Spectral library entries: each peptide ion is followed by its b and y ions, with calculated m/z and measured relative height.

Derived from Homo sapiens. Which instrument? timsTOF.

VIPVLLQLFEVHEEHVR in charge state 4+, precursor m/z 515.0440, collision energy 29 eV
<peaks>
403.699 [0.903] = y6++
411.246 [0.149] = y3
517.754 [0.513] = y8++
540.289 [0.383] = y4
591.289 [1.000] = y9++
647.831 [0.584] = y10++
669.331 [0.227] = y5
711.860 [0.624] = y11++
806.390 [0.260] = y6
824.944 [0.766] = y13++
874.478 [0.435] = y14++
1034.501 [0.286] = y8
1181.570 [0.227] = y9
1294.654 [0.312] = y10
</peaks>

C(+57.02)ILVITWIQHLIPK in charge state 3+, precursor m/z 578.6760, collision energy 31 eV
<peaks>
244.166 [0.279] = y2
274.122 [0.707] = b2
357.250 [0.149] = y3
387.206 [0.438] = b3
470.334 [0.433] = y4
486.274 [0.380] = b4
517.811 [0.668] = y8++
568.335 [0.322] = y9++
599.359 [0.433] = b5
607.393 [0.250] = y5
624.877 [1.000] = y10++
689.389 [0.452] = b11++
730.953 [0.442] = y12++
735.451 [0.293] = y6
848.535 [0.212] = y7
1034.615 [0.289] = y8
1135.662 [0.260] = y9
1248.746 [0.149] = y10
1377.771 [0.168] = b11
</peaks>

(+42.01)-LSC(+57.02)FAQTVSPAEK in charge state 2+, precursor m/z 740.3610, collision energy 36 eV
<peaks>
347.193 [1.000] = y3
403.165 [0.486] = b3
444.245 [0.493] = y4
531.277 [0.753] = y5
550.233 [0.515] = b4
621.270 [0.688] = b5
630.346 [0.978] = y6
731.393 [0.942] = y7
749.329 [0.391] = b6
850.376 [0.457] = b7
859.452 [0.891] = y8
930.489 [0.862] = y9
1077.557 [0.652] = y10
1237.588 [0.609] = y11
1324.620 [0.377] = y12
</peaks>

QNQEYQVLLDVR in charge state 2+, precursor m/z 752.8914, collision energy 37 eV
<peaks>
243.109 [0.273] = b2
274.187 [0.425] = y2
371.167 [0.381] = b3
389.214 [0.716] = y3
500.210 [0.212] = b4
502.298 [0.496] = y4
615.382 [0.798] = y5
663.273 [0.291] = b5
714.451 [1.000] = y6
791.332 [0.212] = b6
842.509 [0.212] = y7
890.400 [0.317] = b7
1003.484 [0.112] = b8
1005.573 [0.910] = y8
1116.568 [0.263] = b9
1134.615 [0.133] = y9
1262.674 [0.353] = y10
</peaks>

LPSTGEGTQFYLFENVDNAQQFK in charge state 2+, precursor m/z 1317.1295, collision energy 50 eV
<peaks>
550.298 [0.513] = y4
585.288 [0.319] = b6
642.309 [0.593] = b7
735.378 [0.832] = y6
743.357 [0.540] = b8
850.405 [0.389] = y7
1063.517 [0.345] = y9
1181.547 [0.717] = b11
1192.559 [0.850] = y10
1339.628 [1.000] = y11
1441.700 [0.310] = b13
1452.712 [0.345] = y12
1615.775 [0.531] = y13
</peaks>

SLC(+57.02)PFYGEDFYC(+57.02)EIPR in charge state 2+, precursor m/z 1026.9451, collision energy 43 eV
<peaks>
272.172 [0.906] = y2
361.154 [1.000] = b3
385.256 [0.468] = y3
514.298 [0.579] = y4
605.275 [0.661] = b5
674.329 [0.316] = y5
768.339 [0.491] = b6
825.360 [0.287] = b7
837.392 [0.421] = y6
984.461 [0.228] = y7
1099.488 [0.339] = y8
1228.530 [0.234] = y9
1285.552 [0.515] = y10
1379.561 [0.292] = b11
1448.615 [0.398] = y11
1692.736 [0.404] = y13
</peaks>

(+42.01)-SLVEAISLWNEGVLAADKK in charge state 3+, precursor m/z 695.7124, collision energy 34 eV
<peaks>
243.134 [0.166] = b2
275.208 [0.059] = y2
342.202 [0.315] = b3
390.235 [0.044] = y3
461.272 [0.101] = y4
471.245 [0.247] = b4
522.788 [0.051] = y10++
532.309 [0.166] = y5
542.282 [0.333] = b5
615.828 [0.174] = y11++
645.393 [0.096] = y6
655.366 [0.037] = b6
672.370 [0.050] = y12++
715.886 [0.619] = y13++
742.398 [0.074] = b7
744.461 [0.035] = y7
772.428 [0.267] = y14++
801.483 [0.172] = y8
807.946 [0.172] = y15++
872.467 [1.000] = y16++
922.002 [0.463] = y17++
930.525 [0.142] = y9
978.544 [0.057] = y18++
1044.568 [0.182] = y10
1230.648 [0.070] = y11
1284.647 [0.049] = b11
1343.732 [0.037] = y12
1430.764 [0.034] = y13
1440.737 [0.049] = b13
1543.848 [0.030] = y14
</peaks>

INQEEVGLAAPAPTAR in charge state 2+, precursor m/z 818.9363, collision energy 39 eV
<peaks>
347.204 [0.118] = y3
356.193 [0.232] = b3
444.257 [0.228] = y4
485.235 [0.080] = b4
515.294 [0.166] = y5
612.346 [0.171] = y6
614.278 [0.118] = b5
683.383 [0.549] = y7
713.346 [0.146] = b6
754.421 [1.000] = y8
770.368 [0.330] = b7
867.505 [0.289] = y9
883.452 [0.244] = b8
924.526 [0.781] = y10
954.489 [0.319] = b9
1023.595 [0.335] = y11
1025.526 [0.114] = b10
1152.637 [0.080] = y12
1193.616 [0.071] = b12
1281.680 [0.055] = y13
1409.738 [0.105] = y14
</peaks>

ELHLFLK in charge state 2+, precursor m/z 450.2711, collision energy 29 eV
<peaks>
380.193 [0.376] = b3
407.265 [0.296] = y3
493.277 [0.414] = b4
520.349 [1.000] = y4
640.345 [0.420] = b5
657.408 [0.636] = y5
770.492 [0.426] = y6
</peaks>

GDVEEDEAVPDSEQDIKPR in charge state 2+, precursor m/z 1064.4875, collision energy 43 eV
<peaks>
272.172 [1.000] = y2
400.267 [0.519] = y3
513.351 [0.740] = y4
645.236 [0.539] = b6
774.279 [0.952] = b7
845.316 [0.558] = b8
944.384 [0.490] = b9
972.511 [0.356] = y8
1184.591 [0.433] = y10
1483.739 [0.635] = y13
</peaks>